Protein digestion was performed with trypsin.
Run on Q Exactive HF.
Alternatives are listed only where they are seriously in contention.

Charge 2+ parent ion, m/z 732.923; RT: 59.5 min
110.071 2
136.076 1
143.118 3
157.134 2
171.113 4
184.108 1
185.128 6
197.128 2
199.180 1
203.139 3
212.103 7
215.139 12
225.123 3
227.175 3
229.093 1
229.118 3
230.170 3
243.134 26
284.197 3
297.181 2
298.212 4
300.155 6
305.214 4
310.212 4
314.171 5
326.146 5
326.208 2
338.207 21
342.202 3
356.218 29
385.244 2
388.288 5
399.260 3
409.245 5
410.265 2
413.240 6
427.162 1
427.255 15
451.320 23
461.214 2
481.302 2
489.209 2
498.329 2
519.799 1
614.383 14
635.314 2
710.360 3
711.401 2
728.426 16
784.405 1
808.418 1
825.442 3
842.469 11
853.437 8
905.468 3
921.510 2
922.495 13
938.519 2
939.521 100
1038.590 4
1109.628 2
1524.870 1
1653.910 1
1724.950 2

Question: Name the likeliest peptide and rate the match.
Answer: ELLAVPNNYK[TMTpro]
Confidence: very strong, 99%

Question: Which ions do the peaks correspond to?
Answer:
451.320,y1 +K[TMTpro]
614.383,y2 +Y
728.426,y3 +N
842.469,y4 +N
939.521,y5 +P
1038.590,y6 +V
519.799,y6(2+)
1109.628,y7 +A
243.134,b2 +EL
356.218,b3 +L
427.255,b4 +A
711.401,y3-17
825.442,y4-17
922.495,y5-17
225.123,b2-18
338.207,b3-18
409.245,b4-18
215.139,a2
399.260,a4
143.118,int(AV-28)
157.134,int(LA-28)
171.113,int(AV)
184.108,int(PN-28)
185.128,int(LA)
197.128,int(VP)
199.180,int(LL-28)
212.103,int(PN)
227.175,int(LL)
229.093,int(NN)
284.197,int(LAV)
298.212,int(LLA)
326.146,int(PNN)
489.209,int(PNNY)
136.076,immonium Y
305.214,intact tag

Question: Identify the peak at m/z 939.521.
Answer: At m/z 939.521: y5, corresponding to the last 5 residues (PNNYK), charge 1+.